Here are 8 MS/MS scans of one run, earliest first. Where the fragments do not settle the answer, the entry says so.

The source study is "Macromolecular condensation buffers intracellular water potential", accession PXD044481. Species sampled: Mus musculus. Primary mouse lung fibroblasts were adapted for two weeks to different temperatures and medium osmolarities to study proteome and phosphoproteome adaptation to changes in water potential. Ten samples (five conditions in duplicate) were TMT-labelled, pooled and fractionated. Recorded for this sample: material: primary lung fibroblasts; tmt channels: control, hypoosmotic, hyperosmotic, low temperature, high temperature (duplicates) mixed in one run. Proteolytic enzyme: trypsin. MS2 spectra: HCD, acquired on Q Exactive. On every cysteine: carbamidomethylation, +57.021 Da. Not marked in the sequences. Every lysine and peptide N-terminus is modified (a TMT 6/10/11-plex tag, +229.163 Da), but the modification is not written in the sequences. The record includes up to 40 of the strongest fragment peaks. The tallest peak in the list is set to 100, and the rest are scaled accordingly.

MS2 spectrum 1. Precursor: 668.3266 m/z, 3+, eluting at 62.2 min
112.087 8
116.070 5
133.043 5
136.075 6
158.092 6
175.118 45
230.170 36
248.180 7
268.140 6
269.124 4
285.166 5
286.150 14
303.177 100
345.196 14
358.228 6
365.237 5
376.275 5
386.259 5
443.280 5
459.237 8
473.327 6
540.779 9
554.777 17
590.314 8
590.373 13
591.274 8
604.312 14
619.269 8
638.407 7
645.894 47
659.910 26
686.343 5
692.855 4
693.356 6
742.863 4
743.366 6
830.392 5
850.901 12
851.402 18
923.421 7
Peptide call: no peptide assigned

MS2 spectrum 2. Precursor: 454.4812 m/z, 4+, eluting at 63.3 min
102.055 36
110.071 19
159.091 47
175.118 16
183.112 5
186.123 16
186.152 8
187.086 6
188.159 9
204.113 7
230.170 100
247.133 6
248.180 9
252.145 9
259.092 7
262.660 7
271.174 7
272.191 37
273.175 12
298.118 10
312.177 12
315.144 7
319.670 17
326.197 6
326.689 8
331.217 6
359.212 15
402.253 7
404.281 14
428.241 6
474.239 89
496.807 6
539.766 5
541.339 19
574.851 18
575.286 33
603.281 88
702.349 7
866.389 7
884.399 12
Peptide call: unassigned

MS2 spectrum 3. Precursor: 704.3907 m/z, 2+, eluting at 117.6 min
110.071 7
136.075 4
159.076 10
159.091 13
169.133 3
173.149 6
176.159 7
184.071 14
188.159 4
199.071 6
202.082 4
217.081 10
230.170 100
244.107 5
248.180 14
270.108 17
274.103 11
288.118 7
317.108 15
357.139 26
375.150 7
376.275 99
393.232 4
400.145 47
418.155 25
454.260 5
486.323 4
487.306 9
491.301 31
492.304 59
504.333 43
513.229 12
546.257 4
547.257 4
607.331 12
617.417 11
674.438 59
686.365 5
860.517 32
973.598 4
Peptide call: none found

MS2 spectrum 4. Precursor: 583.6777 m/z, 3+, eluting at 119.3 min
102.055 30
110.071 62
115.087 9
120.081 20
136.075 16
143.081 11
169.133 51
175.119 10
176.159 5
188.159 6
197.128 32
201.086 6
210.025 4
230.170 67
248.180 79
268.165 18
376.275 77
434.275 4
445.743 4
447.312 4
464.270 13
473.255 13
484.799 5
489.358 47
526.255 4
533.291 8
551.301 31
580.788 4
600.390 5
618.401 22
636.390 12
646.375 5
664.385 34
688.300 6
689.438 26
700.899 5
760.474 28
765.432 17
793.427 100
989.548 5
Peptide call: no reliable match

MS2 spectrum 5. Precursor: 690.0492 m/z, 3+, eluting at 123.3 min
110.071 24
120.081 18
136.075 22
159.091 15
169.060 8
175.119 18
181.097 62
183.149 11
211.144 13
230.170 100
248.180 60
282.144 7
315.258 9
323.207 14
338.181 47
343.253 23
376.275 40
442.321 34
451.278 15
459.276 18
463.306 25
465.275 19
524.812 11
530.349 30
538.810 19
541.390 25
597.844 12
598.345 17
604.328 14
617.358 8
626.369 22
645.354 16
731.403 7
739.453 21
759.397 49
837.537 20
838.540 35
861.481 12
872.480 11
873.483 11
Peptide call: no reliable match

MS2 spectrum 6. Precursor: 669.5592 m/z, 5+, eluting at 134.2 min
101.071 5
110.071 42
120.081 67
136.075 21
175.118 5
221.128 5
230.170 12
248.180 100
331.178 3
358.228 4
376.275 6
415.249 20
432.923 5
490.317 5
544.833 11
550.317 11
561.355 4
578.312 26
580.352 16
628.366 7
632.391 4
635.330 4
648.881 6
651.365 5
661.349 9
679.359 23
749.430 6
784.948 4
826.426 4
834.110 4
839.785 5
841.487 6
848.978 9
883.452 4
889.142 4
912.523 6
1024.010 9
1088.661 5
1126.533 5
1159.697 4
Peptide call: unassigned

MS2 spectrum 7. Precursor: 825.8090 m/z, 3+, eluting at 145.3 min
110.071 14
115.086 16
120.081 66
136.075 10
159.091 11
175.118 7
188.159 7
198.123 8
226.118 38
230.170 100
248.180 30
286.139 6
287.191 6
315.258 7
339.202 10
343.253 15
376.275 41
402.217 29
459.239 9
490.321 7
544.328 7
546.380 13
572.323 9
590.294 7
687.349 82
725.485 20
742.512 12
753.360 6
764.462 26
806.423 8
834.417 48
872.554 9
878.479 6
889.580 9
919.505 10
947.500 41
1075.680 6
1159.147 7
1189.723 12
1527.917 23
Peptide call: none found

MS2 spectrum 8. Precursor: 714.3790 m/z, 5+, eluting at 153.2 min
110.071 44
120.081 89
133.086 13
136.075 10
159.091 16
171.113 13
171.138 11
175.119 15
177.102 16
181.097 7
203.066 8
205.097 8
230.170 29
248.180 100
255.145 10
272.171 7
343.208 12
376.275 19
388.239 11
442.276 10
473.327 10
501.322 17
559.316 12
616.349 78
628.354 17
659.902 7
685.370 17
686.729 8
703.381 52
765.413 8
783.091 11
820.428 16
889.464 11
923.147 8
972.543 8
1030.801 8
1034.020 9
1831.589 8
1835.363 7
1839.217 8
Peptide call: unknown